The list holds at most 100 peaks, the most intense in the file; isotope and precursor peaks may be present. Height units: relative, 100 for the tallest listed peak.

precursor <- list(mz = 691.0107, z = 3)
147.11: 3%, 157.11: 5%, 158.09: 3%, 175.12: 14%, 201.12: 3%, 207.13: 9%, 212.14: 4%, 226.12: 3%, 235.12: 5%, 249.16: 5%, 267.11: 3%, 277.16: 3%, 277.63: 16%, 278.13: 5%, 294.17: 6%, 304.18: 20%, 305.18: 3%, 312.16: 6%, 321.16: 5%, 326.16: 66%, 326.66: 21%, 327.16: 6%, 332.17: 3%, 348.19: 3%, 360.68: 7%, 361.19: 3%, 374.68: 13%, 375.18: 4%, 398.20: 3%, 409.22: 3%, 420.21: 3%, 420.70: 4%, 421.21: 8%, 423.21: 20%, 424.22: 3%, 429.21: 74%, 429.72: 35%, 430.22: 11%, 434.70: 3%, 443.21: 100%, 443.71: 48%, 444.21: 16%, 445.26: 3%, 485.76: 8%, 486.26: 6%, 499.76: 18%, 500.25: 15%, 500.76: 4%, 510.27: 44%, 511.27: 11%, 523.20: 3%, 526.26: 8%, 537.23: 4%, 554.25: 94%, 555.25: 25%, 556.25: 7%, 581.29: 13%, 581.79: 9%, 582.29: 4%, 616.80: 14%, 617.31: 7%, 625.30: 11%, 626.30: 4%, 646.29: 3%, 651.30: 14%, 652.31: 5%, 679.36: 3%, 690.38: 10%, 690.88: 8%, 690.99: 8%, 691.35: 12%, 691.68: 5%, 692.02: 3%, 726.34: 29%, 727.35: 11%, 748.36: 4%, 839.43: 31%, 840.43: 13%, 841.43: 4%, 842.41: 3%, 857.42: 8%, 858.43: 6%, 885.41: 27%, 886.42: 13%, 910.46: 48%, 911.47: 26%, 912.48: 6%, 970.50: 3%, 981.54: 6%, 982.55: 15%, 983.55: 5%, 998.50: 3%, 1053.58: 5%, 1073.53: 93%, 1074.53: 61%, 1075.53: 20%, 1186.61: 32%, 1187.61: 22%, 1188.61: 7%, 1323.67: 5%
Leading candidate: RHEMPPHIYAITDTAYR
ID confidence: high, 99%
Formula: C92H139N27O26S
Monoisotopic mass: 2070.0105 Da
Mass error: -0.1 ppm
Explained intensity: 79%
Backbone bonds with an ion: 14 of 16
Source protein: Myosin-9 (MYH9, P35579)
Residues: 143-159
Measured neutral mass: 2070.010 Da
Order not shown by the fragments: R1-H2, A15-Y16
Assignments:
157.11 y1-18
158.09 y1-17
175.12 y1
207.13 int(PH-28)
235.12 int(PH)
249.16 int(IY-28)
267.11 int(HE)
277.16 int(IY)
277.63 b4(2+)
278.13 b4(2+)+i
294.17 b2
321.16 y2-17
326.16 b5(2+)
326.66 b5(2+)+i
327.16 b5(2+)+2i
332.17 int(PPH)
348.19 int(IYA)
374.68 b6(2+)
375.18 b6(2+)+i
409.22 y3
423.21 b3
424.22 b3+i
434.70 b7-17(2+)
443.21 b7(2+)
443.71 b7(2+)+i
444.21 b7(2+)+2i
445.26 int(PPHI)
499.76 b8(2+)
500.25 b8(2+)+i
500.76 b8(2+)+2i
510.27 y4
511.27 int(PHIY)
526.26 a4
537.23 b4-17
554.25 b4
555.25 b4+i
556.25 b4+2i
581.29 b9(2+)
581.79 b9(2+)+i
582.29 b9(2+)+2i
616.80 b10(2+)
617.31 b10(2+)+i
625.30 y5
626.30 y5+i
651.30 b5
652.31 b5+i
679.36 int(PPHIYA)
726.34 y6
727.35 y6+i
748.36 b6
839.43 y7
840.43 y7+i
885.41 b7
886.42 b7+i
910.46 y8
911.47 y8+i
912.48 y8+2i
970.50 a8
998.50 b8
1073.53 y9
1074.53 y9+i
1075.53 y9+2i
1186.61 y10
1187.61 y10+i
1188.61 y10+2i
1323.67 y11

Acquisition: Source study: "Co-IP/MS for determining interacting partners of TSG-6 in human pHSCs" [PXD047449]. organism=Homo sapiens. Sample details: material: primary hepatic stellate cells; treatment: vehicle (PBS); time: 1 h; extract: anti-His tag co-immunoprecipitation. The digest was prepared with trypsin. Acquisition details: instrument Orbitrap Fusion, fragmentation HCD.